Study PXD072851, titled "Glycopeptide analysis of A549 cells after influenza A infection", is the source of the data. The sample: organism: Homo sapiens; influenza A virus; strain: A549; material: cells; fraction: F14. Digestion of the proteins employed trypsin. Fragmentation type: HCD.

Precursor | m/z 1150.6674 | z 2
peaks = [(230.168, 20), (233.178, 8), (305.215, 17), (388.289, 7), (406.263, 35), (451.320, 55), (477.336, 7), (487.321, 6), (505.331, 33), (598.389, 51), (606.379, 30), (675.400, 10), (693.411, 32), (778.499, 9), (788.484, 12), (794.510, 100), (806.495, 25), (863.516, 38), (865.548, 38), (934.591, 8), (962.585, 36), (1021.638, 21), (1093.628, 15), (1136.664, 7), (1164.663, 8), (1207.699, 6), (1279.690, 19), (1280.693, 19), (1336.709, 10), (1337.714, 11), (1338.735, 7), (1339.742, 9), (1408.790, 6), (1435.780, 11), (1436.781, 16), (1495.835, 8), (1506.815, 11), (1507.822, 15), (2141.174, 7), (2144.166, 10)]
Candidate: (tmtpro)-TVTSLGVMADGVAPVFK(tmtpro), 0.99
Formula: C92[13C]14H176N20[15N]4O29S
Monoisotopic mass: 2299.3107 Da
Explained intensity: 92%
Backbone bonds with an ion: 15 of 16
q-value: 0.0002
Taxon: Homo sapiens
Neutral mass: 2299.320 Da
Labelled peaks:
ion	m/z
y1	451.32
y2	598.39
y4	794.51
y5	865.55
y7	1021.64
y8	1136.66
y9	1207.70
y10	1338.74
b1	406.26
b2	505.33
b3	606.38
b4	693.41
b5	806.50
b6	863.52
b7	962.59
b8	1093.63
b9	1164.66
b10	1279.69
b11	1336.71
b12	1435.78
b13	1506.82
b2-18	487.32
b4-18	675.40
b5-18	788.48
a2	477.34
a5	778.50
a7	934.59
cleaved tag	305.22
b10 isotope	1280.69
b11 isotope	1337.71
y10 isotope	1339.74
b12 isotope	1436.78
b13 isotope	1507.82